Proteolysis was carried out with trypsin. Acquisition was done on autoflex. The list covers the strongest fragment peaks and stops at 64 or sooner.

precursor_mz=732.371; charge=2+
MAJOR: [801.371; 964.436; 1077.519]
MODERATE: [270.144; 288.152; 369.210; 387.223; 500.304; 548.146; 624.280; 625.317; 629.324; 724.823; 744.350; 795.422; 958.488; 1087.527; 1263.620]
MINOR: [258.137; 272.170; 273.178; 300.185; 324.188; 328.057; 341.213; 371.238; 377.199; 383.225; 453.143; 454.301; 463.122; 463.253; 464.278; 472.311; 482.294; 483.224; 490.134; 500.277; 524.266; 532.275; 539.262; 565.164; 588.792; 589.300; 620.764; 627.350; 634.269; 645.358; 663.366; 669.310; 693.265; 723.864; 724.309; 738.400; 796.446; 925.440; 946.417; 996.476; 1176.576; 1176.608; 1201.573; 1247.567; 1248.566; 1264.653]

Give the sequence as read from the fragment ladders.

The neutral mass calculated from the precursor m/z 732.371 and charge 2+ is 1462.727 Da.

y ladder, starting at 19.018 for water plus a proton, read from the C-terminus:
y2 272.170: +253.152 = tentatively P + R, order unknown
y3 371.238: +99.068 = V
y4 500.277: +129.039 = E
y5 629.324: +129.047 = E
y6 744.350: +115.026 = D
y7 801.371: +57.021 = G
y8 964.436: +163.065 = Y
y9 1077.519: +113.083 = L/I
y10 1176.576: +99.057 = V
y11 1263.620: +87.044 = S
MH+ minus the last y ion: 200.11 = tentatively L/I + S, or T + V, order unknown

b series (read from the N-terminus; start 1.007, a proton):
b 288.152: +287.145 = tentatively M + R, or T + W, order unknown
b 387.223: +99.071 = V
b 500.304: +113.081 = L/I
b 663.366: +163.062 = Y

What the steps support is <200.11>SVLYGDEEV<253.152>; they leave the rest open. Leu and Ile weigh the same, so both are written L.

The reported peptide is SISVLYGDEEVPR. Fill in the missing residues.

The gap of 200.11 is SI, calculated 200.116.
The gap of 253.152 is PR, calculated 253.154.
Peptide mass: 1462.730 Da (calculated).

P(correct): 0.99
Annotation: 270.144 = b3-H2O, 272.170 = y2, 288.152 = b3, 369.210 = b4-H2O, 371.238 = y3, 387.223 = b4, 463.253 = internal SVLY, 472.311 = a5, 482.294 = b5-H2O, 500.277 = y4, 500.304 = b5, 539.262 = y9++, 588.792 = y10++, 629.324 = y5, 645.358 = b6-H2O, 663.366 = b6, 723.864 = precursor-NH3++, 744.350 = y6, 801.371 = y7, 946.417 = y8-H2O, 964.436 = y8, 1077.519 = y9, 1176.576 = y10, 1263.620 = y11